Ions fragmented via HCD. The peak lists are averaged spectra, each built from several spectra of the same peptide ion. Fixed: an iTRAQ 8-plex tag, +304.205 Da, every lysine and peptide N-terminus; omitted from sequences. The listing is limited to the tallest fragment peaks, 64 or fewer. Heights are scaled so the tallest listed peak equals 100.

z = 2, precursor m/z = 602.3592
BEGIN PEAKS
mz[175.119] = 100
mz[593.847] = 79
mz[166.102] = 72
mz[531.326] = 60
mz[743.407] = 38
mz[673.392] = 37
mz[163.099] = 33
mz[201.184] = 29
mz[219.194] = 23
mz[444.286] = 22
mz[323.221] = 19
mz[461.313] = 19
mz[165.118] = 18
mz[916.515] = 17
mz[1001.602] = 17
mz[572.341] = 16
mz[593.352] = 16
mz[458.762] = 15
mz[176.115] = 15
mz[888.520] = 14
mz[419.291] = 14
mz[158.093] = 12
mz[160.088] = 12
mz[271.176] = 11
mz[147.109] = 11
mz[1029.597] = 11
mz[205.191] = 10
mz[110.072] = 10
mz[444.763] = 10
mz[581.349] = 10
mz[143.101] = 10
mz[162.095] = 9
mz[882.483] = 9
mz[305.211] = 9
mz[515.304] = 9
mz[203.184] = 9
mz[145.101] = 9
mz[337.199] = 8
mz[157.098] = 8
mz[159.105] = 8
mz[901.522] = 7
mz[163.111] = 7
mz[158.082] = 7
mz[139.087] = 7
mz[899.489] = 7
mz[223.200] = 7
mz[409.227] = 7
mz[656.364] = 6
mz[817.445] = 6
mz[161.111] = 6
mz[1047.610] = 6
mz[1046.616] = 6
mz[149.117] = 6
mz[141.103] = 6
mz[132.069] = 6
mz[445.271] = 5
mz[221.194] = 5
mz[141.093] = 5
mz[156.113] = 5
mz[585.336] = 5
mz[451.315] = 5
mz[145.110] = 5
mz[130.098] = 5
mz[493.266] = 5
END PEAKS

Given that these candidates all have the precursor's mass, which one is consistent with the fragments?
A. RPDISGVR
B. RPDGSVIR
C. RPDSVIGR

Final answer: B, RPDGSVIR. Matched b and y fragment ions: 7 for A, 11 for B and 8 for C.

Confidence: 98%
Annotation:
m/z 158.09: y1-NH3
m/z 175.12: y1
m/z 271.18: y2-NH3
m/z 305.21: cleaved tag
m/z 409.23: b5^2
m/z 458.76: b6^2
m/z 461.31: b1
m/z 515.30: b7^2
m/z 531.33: y5
m/z 593.35: p-H2O^2
m/z 593.85: p-NH3^2
m/z 656.36: b3-NH3
m/z 673.39: b3
m/z 743.41: y7
m/z 817.45: b5
m/z 888.52: a6
m/z 899.49: b6-NH3
m/z 916.52: b6
m/z 1001.60: a7
m/z 1029.60: b7